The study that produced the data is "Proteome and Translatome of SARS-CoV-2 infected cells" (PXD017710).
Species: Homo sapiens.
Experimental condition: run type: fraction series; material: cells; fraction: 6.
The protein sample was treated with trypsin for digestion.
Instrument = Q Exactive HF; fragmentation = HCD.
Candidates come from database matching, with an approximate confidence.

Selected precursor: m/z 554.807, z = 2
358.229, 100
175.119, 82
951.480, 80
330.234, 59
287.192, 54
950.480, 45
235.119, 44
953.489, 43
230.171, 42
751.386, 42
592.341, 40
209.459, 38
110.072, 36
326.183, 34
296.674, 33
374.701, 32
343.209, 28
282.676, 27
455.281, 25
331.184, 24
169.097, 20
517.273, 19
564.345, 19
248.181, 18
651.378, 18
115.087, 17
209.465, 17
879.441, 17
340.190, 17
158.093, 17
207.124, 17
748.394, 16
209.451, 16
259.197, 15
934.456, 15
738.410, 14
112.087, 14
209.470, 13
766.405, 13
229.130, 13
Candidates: {"[TMT6plex]-GAPHSSPAR": 0.99}
Mods: a TMT 6/10/11-plex tag on the N-terminus
Bond coverage: 7 of 8
Species: Homo sapiens
Measured neutral mass: 1107.599 Da
Residues the ladder does not order: P7-A8
Fragment ions:
110.072	Imm-H
112.087	Imm-R-NH3
158.093	y1-NH3
169.097	internal AP
175.119	y1
207.124	internal PH-CO
229.130	y2-NH3
230.171	tag ion
235.119	internal PH
259.197	a1
287.192	b1
296.674	b4++
326.183	y3-NH3
330.234	a2
331.184	b5-H2O++
340.190	b5++
343.209	y3
358.229	b2
374.701	b6-H2O++
455.281	b3
517.273	y5
564.345	a4
592.341	b4
738.410	a6
748.394	b6-H2O
751.386	y7
766.405	b6